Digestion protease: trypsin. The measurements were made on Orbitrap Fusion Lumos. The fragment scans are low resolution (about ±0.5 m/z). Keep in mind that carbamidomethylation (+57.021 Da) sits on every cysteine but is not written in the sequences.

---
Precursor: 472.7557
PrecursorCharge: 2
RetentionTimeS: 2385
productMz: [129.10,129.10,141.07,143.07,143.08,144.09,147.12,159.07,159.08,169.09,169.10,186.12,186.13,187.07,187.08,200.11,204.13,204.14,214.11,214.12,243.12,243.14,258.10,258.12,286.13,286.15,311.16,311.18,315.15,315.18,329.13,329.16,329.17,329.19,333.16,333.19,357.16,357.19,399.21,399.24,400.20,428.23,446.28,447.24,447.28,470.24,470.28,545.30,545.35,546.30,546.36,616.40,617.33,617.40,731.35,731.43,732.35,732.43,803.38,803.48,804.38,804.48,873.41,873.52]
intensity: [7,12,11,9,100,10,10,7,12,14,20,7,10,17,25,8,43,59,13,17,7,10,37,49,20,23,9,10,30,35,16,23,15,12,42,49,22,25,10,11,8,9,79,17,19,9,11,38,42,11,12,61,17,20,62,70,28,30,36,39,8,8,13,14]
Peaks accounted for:
  147.12 y1 +K
  204.14 y2 +G
  333.19 y3 +E
  446.28 y4 +L
  545.35 y5 +V
  616.40 y6 +A
  731.43 y7 +D
  873.52 y9 +AA
  143.08 b2 +AA
  214.12 b3 +A
  329.16 b4 +D
  129.10 y1-H2O
  187.08 y2-NH3
  311.18 b4-H2O
  186.13 a3 or y2-H2O
  428.23 y4-H2O or y9-H2O^2+
  447.24 y4 isotope
  546.30 y5 isotope
  617.33 y6 isotope
  732.35 y7 isotope
Best hit: AAADAVLEGK (confident)
Mods: none
Molecular formula: C40H69N11O15
Calculated mass: 943.4975 Da
Precursor mass error: -0.6 ppm
Bonds covered: 9 of 9
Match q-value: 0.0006
Observed mass: 943.497 Da
Order not shown by the fragments: none